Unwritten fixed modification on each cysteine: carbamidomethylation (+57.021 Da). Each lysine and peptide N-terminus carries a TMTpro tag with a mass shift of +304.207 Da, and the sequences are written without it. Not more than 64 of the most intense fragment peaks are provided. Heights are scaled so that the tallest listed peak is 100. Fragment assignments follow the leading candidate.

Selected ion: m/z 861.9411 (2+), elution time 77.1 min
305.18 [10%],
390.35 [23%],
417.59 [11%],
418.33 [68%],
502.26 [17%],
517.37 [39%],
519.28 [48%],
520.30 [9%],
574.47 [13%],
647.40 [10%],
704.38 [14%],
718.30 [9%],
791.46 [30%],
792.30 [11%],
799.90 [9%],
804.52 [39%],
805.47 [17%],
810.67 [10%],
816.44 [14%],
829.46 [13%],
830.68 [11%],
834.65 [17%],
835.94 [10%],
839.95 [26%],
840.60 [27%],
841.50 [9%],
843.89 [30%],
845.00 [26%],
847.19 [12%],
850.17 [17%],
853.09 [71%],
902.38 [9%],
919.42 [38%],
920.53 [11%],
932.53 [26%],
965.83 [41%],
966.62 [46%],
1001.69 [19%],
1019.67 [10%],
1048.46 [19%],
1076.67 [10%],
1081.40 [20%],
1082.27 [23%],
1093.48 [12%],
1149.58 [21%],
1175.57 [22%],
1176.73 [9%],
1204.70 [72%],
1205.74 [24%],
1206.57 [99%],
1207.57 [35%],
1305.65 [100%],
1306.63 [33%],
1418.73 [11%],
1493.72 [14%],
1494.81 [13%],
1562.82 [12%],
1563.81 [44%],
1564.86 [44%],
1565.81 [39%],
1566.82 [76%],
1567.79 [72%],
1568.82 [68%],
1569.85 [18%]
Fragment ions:
519.28 y4
647.40 y5
704.38 y6
791.46 y7
919.42 y8
1048.46 y9
1149.58 y10
1206.57 y11
1305.65 y12
418.33 b1
517.37 b2
574.47 b3
804.52 b5
932.53 b6
1019.67 b7
1076.67 b8
1204.70 b9
502.26 y4-NH3
902.38 y8-NH3
1001.69 b7-H2O
390.35 a1
853.09 precursor-H2O++
520.30 y4 isotope
792.30 y7 isotope
805.47 b5 isotope
920.53 y8 isotope
1205.74 b9 isotope
1207.57 y11 isotope
1306.63 y12 isotope
Best match: LVGTEQSGQPCSR, probability 0.99
Mods: only the fixed ones
Elemental formula: C64[13C]7H120N20[15N]2O25S
Mass error: -0.9 ppm
Backbone bonds with an ion: 9 of 12
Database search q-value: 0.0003
Source protein: Bridge-like lipid transfer protein family member 2 (BLTP2, Q14667)
Protein's organism: Homo sapiens
Precursor neutral mass: 1721.868 Da
Residues whose order the peaks leave open: P10-R13

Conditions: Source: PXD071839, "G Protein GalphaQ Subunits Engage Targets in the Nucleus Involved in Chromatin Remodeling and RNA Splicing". This one is from Homo sapiens. Conditions of this sample: strain: HEK293A; material: cells; extract: streptavidin pulldown of biotinylated proteins; multiplexed conditions: Galphaq(Q209L)-TurboID, Galphaq(wild type)-TurboID, TurboID-CaaX control. Protease used: trypsin. Recorded with CID fragmentation (instrument: Orbitrap Fusion). Fragments were measured at unit resolution, so match them within 0.5 m/z.